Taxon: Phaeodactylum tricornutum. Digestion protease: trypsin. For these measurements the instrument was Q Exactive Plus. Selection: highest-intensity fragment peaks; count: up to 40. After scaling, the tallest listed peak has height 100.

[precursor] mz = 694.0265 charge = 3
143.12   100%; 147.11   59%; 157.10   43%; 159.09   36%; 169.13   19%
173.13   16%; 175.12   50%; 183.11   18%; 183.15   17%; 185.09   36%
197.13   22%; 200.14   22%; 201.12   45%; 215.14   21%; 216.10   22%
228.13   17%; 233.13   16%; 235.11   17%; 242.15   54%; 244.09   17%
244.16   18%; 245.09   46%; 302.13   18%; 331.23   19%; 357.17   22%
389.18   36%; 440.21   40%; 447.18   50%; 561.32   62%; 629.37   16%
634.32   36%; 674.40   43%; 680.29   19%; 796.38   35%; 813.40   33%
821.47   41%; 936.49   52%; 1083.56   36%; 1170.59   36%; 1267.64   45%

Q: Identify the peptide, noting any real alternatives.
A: AGNELTNLPSFDFLTEAIK
Estimated probability: 0.99

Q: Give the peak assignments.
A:
  147.11 y1
  302.13 int(TEA)
  331.23 y3
  357.17 int(NEL)
  447.18 int(PSFD)
  561.32 y5
  634.32 y11^2
  674.40 y6
  796.38 b8-NH3
  813.40 b8
  821.47 y7
  936.49 y8
  1083.56 y9
  1170.59 y10
  1267.64 y11

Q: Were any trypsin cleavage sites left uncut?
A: No, none.